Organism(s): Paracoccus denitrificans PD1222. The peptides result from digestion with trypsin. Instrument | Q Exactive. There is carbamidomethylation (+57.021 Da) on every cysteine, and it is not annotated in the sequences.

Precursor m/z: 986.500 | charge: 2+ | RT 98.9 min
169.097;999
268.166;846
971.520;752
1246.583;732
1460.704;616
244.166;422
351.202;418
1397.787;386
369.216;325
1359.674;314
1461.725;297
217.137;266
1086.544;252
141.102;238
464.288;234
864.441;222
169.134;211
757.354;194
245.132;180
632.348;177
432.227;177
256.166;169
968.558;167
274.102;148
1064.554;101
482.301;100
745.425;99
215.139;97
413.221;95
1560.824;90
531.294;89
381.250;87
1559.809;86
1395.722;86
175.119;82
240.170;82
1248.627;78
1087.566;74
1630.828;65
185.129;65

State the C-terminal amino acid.
Lysine (K)

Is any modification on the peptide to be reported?
No modifications to list.

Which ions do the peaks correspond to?
y2 244.166
y4 432.227
y5 531.294
y6 632.348
y7 745.425
y9 971.520
y10 1086.544
y11 1246.583
y12 1359.674
y13 1460.704
y14 1559.809
y15 1630.828
y16(2+) 864.441
b2 245.132
b4 413.221
a2 217.137
internal-PA-CO 141.102
internal-PA 169.097
internal-TI 215.139
internal-PAV 268.166
internal-PAVT 369.216
internal-PAVTI 482.301
y14 13C 1560.824

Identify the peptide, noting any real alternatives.
LMPAVTICDPELTVGMPK
Confidence: 99%

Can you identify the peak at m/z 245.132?
Peak m/z 245.132 -> b2: the first 2 residues (LM), charge 1+.